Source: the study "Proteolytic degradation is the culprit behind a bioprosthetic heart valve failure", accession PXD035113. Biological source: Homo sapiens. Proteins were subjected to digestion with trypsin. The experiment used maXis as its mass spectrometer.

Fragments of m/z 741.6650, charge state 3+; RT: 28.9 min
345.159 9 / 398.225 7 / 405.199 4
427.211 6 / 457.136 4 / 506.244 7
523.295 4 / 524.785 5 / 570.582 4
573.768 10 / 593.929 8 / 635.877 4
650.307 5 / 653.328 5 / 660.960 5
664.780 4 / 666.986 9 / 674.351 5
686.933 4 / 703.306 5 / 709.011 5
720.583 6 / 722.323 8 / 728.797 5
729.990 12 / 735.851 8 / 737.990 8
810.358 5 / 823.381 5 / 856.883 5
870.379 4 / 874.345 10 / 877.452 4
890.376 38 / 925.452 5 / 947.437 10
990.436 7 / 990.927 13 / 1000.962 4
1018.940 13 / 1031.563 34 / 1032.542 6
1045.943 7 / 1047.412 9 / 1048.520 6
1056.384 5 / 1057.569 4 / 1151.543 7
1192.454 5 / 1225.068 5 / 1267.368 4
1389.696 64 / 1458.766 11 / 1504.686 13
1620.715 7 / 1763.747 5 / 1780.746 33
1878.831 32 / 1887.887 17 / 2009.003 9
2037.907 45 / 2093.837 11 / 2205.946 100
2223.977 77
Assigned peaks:
y12: 1389.696
y13: 1504.686
y14++: 810.358
y15++: 890.376
y16: 1878.831
y17++: 990.436
y18++: 1018.940
b3: 345.159
b10: 1192.454
b12-H2O++: 722.323
Possible sequences: {"WGTVC(+57.02)DDGWDLRDAAVAC(+57.02)R": "90%"}
Formula: C93H139N29O31S2
Matched intensity: 24%
Backbone bonds with an ion: 8 of 18
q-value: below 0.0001
Protein's organism: Homo sapiens
Precursor neutral mass: 2221.973 Da